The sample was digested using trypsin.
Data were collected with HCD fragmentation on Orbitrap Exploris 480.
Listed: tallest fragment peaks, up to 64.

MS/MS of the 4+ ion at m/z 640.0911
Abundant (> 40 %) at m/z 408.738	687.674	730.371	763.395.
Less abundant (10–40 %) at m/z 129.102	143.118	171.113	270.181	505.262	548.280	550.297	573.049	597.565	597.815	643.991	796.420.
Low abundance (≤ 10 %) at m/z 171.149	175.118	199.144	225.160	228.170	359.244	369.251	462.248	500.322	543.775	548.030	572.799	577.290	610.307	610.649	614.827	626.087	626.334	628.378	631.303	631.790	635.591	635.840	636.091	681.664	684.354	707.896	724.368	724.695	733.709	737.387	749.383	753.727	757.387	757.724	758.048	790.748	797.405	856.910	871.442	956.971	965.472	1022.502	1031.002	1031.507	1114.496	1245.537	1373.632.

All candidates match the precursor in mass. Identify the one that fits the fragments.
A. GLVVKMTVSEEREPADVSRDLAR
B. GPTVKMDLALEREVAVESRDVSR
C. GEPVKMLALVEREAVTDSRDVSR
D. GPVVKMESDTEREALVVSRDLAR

(A)

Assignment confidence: very strong, 99%
Peak labels:
- 143.118: a2
- 171.113: b2
- 171.149: internal VV-CO
- 175.118: y1
- 199.144: internal VV
- 228.170: internal VK
- 270.181: b3
- 359.244: y3
- 369.251: b4
- 408.738: y7^2
- 462.248: y12^3
- 505.262: y13^3
- 548.280: y14^3
- 550.297: y10^2
- 572.799: y20^4
- 573.049: y20^4+i
- 577.290: y15^3
- 597.565: y21^4
- 597.815: y21^4+i
- 610.307: y16^3
- 614.827: y11^2
- 628.378: b6
- 635.591: precursor-H2O^4
- 635.840: precursor-NH3^4
- 636.091: precursor-NH3^4+i
- 643.991: y17^3
- 684.354: y12-NH3^2
- 687.674: y18^3
- 730.371: y19^3
- 733.709: b20^3
- 757.387: y13^2
- 763.395: y20^3
- 796.420: y21^3
- 856.910: y15-NH3^2
- 871.442: b16^2
- 956.971: y17-NH3^2
- 965.472: y17^2
- 1022.502: y18-NH3^2
- 1031.002: y18^2
- 1031.507: y18^2+i